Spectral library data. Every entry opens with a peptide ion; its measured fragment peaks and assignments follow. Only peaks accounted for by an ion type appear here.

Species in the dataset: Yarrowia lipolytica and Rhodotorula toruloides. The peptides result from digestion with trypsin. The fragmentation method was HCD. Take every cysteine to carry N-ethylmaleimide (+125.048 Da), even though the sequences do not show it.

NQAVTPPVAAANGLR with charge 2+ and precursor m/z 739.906
1. 158.091, int 3 y(1)-NH3
2. 175.118, int 17 y(1)
3. 226.081, int 10 b(2)-NH3
4. 243.107, int 36 b(2)
5. 286.150, int 9 a(3)
6. 297.119, int 6 b(3)-NH3
7. 314.145, int 41 b(3)
8. 413.213, int 12 b(4)
9. 483.279, int 17 y(10)^2
10. 496.251, int 3 b(5)-H2O
11. 497.229, int 3 b(5)-NH3
12. 514.261, int 6 b(5)
13. 672.371, int 3 y(7)
14. 868.497, int 7 y(9)
15. 948.517, int 3 y(10)-NH3
16. 965.549, int 100 y(10)
17. 1066.597, int 64 y(11)
18. 1165.664, int 20 y(12)
19. 1236.701, int 25 y(13)
Confidence: 99%

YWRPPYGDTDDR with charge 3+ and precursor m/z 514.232
1. 136.075, int 58 imm. Y
2. 159.091, int 5 imm. W
3. 175.119, int 11 y(1)
4. 290.146, int 31 y(2)
5. 302.157, int 8 b(4)^2
6. 322.155, int 14 a(2)
7. 343.188, int 5 internal WR
8. 350.149, int 6 b(2)
9. 350.683, int 4 b(5)^2
10. 405.174, int 5 y(3)
11. 518.224, int 15 y(9)^2
12. 587.266, int 5 y(10)-H2O^2
13. 596.273, int 76 y(10)^2
14. 621.249, int 6 y(5)
15. 678.269, int 29 y(6)
16. 680.307, int 4 y(11)-H2O^2
17. 689.313, int 100 y(11)^2
18. 841.330, int 8 y(7)
19. 1035.442, int 9 y(9)
Confidence: 99%

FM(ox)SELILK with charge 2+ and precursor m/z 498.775
1. 120.080, int 56 imm. F
2. 129.101, int 8 y(1)-H2O
3. 130.085, int 7 y(1)-NH3
4. 147.112, int 17 y(1)
5. 227.174, int 3 internal LI
6. 231.112, int 8 b(2)-CH4SO
7. 260.196, int 21 y(2)
8. 295.110, int 25 b(2)
9. 330.165, int 10 internal SEL
10. 373.280, int 7 y(3)
11. 393.241, int 5 y(7)-CH4SO^2
12. 416.235, int 4 y(7)-H2O^2
13. 425.239, int 9 y(7)^2
14. 443.249, int 8 internal SELI
15. 466.775, int 42 prec-CH4SO^2
16. 477.202, int 3 internal M(ox)SEL
17. 486.364, int 7 y(4)
18. 489.769, int 9 prec-H2O^2
19. 606.259, int 3 b(5)-H2O
20. 615.407, int 6 y(5)
21. 624.268, int 6 b(5)
22. 673.354, int 4 b(6)-CH4SO
23. 684.427, int 6 y(6)-H2O
24. 702.438, int 100 y(6)
25. 719.343, int 3 b(6)-H2O
26. 737.352, int 5 b(6)
27. 785.476, int 14 y(7)-CH4SO
28. 831.464, int 3 y(7)-H2O
29. 849.473, int 30 y(7)
Confidence: 99%

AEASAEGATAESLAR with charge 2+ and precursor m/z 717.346
1. 159.076, int 7 internal AS
2. 173.091, int 17 a(2)
3. 175.118, int 5 y(1)
4. 201.086, int 42 b(2)
5. 270.109, int 6 internal EAS-H2O
6. 272.124, int 18 b(3)
7. 288.120, int 6 internal EAS
8. 341.144, int 19 b(4)-H2O
9. 359.156, int 17 b(4)
10. 412.185, int 9 b(5)-H2O
11. 446.273, int 13 y(4)
12. 575.313, int 14 y(5)
13. 646.352, int 21 y(6)
14. 708.342, int 12 prec-H2O^2
15. 747.401, int 52 y(7)
16. 818.441, int 25 y(8)
17. 875.461, int 100 y(9)
18. 986.496, int 8 y(10)-H2O
19. 1004.505, int 85 y(10)
20. 1075.541, int 43 y(11)
21. 1162.579, int 36 y(12)
22. 1233.607, int 22 y(13)
Confidence: 99%